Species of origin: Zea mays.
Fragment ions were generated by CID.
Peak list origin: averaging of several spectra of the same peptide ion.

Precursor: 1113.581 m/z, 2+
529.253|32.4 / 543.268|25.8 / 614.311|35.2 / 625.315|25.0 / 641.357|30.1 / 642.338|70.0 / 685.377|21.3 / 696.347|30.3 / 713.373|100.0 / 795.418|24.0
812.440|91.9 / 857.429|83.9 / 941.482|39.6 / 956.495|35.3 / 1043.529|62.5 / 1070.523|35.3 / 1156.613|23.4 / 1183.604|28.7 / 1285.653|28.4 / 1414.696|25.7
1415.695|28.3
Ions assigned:
641.357 y5
857.429 y7 +SE
956.495 y8 +V
1043.529 y9 +S
1156.613 y10 +L
1285.653 y11 +E
1414.696 y12 +E
529.253 b5
642.338 b6 +L
713.373 b7 +A
812.440 b8 +V
941.482 b9 +E
1070.523 b10 +E
1183.604 b11 +L
625.315 b6-NH3
696.347 b7-NH3
795.418 b8-NH3
685.377 a7
1415.695 y12+i
First choice: VNVSELAVEELSVSEYLAFK
ID confidence: very strong
Modified residues: none; Monoisotopic mass: 2225.1467 Da; Backbone bonds with an ion: 10 of 19; From protein: Sucrose synthase 1 (SH-1, P04712); Position in protein: 97-116; Stretches of unproven order: V1-E5, S14-E15, Y16-K20